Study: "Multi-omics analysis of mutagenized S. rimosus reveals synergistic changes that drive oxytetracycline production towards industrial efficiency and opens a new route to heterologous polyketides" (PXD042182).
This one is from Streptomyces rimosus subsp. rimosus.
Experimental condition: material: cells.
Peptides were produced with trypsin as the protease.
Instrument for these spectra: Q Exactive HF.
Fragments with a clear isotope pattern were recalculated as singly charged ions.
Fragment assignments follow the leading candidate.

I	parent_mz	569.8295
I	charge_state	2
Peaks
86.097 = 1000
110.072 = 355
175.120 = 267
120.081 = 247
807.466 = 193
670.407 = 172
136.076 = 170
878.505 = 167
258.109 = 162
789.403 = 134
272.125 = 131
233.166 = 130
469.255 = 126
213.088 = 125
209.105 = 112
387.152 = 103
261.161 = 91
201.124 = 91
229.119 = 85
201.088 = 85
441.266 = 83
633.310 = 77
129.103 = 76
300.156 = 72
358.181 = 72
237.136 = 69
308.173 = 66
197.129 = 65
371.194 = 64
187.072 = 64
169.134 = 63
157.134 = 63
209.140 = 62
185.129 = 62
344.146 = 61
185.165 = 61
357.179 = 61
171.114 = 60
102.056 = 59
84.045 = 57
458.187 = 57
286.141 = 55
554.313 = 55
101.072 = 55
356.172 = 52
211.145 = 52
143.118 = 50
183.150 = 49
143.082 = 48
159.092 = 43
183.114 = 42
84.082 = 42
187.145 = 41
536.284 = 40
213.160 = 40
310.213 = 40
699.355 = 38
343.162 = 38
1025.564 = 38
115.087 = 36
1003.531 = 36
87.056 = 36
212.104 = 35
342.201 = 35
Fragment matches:
ion	m/z
y1	175.120
y5	670.407
y6	807.466
y7	878.505
y8	1025.564
b2	261.161
b4	469.255
y4-NH3	554.313
a2	233.166
a4	441.266
internal VP-CO	169.134
internal VP	197.129
internal AH	209.105
internal HV-CO	209.140
internal HV	237.136
internal AHV	308.173
internal FAH	356.172
imm L/I	86.097
imm H	110.072
imm F	120.081
imm W	159.092
Candidate: LFAHVPWLR
Estimated confidence: 99%
Molecular formula: C57H83N15O10
Mass error: -0.3 ppm
Share of listed intensity explained: 55%
Bond coverage: 5 of 8
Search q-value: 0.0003